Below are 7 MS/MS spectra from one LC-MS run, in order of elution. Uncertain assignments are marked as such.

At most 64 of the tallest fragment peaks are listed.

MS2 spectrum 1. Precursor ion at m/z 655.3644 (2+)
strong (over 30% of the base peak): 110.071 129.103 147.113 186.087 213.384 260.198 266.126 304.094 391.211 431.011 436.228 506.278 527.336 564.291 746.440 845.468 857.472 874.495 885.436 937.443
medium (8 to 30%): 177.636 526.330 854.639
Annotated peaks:
ion	m/z
y1-H2O	129.103
y10++	506.278
y8	746.440
Imm-H	110.071
b2	186.087
y1	147.113
b10	937.443
y9	874.495
y9-NH3	857.472
b5	564.291
y2	260.198
int HQ	266.126
b4	436.228
Plausible peptides:
#1 ANIHQGGTASIIK	near certain
Modifications: none

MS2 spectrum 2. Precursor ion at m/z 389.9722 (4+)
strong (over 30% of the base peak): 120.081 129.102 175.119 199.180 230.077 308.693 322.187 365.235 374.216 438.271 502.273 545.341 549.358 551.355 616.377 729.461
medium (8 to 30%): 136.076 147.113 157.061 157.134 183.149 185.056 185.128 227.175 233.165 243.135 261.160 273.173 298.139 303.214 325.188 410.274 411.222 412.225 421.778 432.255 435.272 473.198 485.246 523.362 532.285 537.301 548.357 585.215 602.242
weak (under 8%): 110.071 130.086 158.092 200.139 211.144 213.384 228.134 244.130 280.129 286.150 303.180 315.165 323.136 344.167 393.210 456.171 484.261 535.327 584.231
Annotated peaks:
ion	m/z
y5	616.377
y1	175.119
y6++	365.235
b2	230.077
y5++	308.693
y6	729.461
y4	545.341
y7++	421.778
y2	303.214
b5	602.242
y3	432.255
y4++	273.173
b5-NH3	585.215
b4	473.198
y1-NH3	158.092
b4-NH3	456.171
b5-H2O	584.231
Plausible peptides:
#1 DNKDEIILALEKR	near certain
Modifications: none
Likely also present: LPLNLIQAQR (3+, m/z 389.24): b2 211.144, y2 303.180, y3 374.216, b4 438.271, y4 502.273, b5 551.355

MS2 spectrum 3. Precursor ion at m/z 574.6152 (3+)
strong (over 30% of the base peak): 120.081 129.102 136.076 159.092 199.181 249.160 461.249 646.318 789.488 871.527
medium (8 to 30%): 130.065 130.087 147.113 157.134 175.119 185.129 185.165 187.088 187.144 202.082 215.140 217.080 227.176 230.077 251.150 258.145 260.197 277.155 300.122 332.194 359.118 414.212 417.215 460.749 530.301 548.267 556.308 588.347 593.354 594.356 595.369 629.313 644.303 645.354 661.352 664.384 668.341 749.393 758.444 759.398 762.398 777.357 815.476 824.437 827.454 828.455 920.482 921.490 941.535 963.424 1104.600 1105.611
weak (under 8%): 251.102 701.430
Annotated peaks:
ion	m/z
Imm-Y	136.076
y6	646.318
Imm-W	159.092
y1-H2O	129.102
Imm-F	120.081
y1	147.113
b3	414.212
b6	777.357
y7	759.398
b7	963.424
b2	251.150
y1-NH3	130.087
y2-H2O	258.145
Plausible peptides:
#1 LHYFSEWIANNAEK	very likely
Modifications: none

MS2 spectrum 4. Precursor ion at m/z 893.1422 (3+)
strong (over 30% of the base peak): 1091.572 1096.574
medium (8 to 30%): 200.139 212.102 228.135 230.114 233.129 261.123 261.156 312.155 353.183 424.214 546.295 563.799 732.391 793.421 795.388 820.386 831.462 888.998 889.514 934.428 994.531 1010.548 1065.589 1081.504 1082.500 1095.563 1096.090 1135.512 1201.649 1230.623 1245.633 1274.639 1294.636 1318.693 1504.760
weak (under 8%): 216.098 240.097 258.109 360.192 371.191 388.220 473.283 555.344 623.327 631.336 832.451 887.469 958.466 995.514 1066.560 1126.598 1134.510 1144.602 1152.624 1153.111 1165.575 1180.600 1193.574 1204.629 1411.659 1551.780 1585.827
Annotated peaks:
ion	m/z
y11	1091.572
y24-NH3++	1230.623
y8	732.391
y9	831.462
y13	1318.693
y10	994.531
b12	1245.633
y11++	546.295
b2	200.139
b15++	793.421
b9	887.469
y7	631.336
b15	1585.827
int PYV	360.192
b12++	623.327
int ASG	216.098
b5	555.344
y4	388.220
y4-NH3	371.191
Plausible peptides:
#1 AKIELSSSAQTEINLPYVTATASGPK picked at isotope +1	very likely
Modifications: none

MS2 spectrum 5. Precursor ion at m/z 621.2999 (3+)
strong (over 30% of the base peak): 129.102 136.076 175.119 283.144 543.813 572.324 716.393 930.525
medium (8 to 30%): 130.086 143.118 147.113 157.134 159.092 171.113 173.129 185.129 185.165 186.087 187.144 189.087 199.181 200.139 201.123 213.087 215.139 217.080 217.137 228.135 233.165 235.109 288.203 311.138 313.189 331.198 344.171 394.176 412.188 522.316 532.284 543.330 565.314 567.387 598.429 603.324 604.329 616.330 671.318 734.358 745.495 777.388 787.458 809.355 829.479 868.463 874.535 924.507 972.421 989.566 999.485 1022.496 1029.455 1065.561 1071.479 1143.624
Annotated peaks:
ion	m/z
y1	175.119
y2	288.203
a2	189.087
y5	543.330
y8	924.507
b2	217.080
y7	787.458
Plausible peptides:
#1 SEGDSPAFFHMIPTGLR	toss-up

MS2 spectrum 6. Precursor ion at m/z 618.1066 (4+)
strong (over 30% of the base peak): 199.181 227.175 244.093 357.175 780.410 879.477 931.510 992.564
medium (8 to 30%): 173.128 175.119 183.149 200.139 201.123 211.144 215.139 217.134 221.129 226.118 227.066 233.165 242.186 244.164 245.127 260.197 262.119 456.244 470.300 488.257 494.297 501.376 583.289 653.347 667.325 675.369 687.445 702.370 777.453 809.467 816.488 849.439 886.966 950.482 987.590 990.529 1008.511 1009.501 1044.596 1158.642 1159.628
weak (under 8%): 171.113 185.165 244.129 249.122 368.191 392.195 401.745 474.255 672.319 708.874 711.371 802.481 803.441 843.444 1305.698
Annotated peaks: no assignments
Plausible peptides: no confident match

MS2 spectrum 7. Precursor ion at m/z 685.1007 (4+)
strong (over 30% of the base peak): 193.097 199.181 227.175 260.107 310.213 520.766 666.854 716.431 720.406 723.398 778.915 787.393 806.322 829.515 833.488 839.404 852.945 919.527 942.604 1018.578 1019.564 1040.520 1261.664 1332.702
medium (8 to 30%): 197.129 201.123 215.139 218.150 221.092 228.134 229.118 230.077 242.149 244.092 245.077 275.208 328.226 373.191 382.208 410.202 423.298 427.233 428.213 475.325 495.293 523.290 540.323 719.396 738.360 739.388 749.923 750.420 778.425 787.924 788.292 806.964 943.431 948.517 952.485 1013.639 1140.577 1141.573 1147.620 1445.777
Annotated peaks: no assignments
Plausible peptides: unknown

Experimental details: Species sampled: Maribacter sp. MAR_2009_72. The sample: strain: MAR_2009_72 (DSM 29384); material: cells; medium: HaHa_100V with 0.3 g/L casamino acids; treatment: galactose; dose: 2 g/L; time: harvest at OD600 0.25. Cleavage enzyme: trypsin. Precursors were fragmented using HCD; instrument: Q Exactive HF.